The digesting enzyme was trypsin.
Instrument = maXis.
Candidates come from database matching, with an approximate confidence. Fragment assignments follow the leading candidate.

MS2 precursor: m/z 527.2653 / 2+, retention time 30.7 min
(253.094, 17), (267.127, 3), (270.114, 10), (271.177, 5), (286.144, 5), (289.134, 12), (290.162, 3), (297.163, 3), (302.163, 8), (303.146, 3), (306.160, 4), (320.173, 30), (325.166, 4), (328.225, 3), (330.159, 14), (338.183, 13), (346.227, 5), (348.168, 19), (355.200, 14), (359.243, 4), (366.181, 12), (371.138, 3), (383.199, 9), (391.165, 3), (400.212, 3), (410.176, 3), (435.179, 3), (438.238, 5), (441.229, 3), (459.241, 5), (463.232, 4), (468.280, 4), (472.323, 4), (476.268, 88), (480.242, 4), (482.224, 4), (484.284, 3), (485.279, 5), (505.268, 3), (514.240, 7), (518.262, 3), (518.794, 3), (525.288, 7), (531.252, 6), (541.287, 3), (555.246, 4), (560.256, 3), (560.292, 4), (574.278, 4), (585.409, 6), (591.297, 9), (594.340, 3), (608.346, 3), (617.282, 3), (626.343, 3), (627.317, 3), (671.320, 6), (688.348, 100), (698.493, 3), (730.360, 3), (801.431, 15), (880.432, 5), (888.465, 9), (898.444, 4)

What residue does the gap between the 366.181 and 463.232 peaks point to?
The separation is 97.051, consistent with proline (P) at residue mass 97.053.

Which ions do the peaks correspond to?
306.160 [y2+], 476.268 [y4+], 591.297 [y5+], 688.348 [y6+], 801.431 [y7+], 888.465 [y8+], 253.094 [b2+], 366.181 [b3+], 463.232 [b4+], 289.134 [y2-NH3+], 459.241 [y4-NH3+], 671.320 [y6-NH3+], 348.168 [b3-H2O+], 730.360 [b7-H2O+], 338.183 [a3+], 518.262 [p-H2O++], 286.144 [internal-DGL]

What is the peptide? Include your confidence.
(+27.99)-HSLPDGLMR (fairly high)

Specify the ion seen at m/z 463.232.
The identity of the m/z 463.232 peak is b4+: the first 4 residues (HSLP), charge 1+.

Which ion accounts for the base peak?
You are looking at y6+ at m/z 688.348, which corresponds to the last 6 residues (PDGLMR), charge 1+.

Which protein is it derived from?
Adenosylhomocysteinase (LOC123428026, A0A8I6X7P9), residues 246 to 254 (shared; other genes: 1).

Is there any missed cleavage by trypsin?
Missed cleavages: none.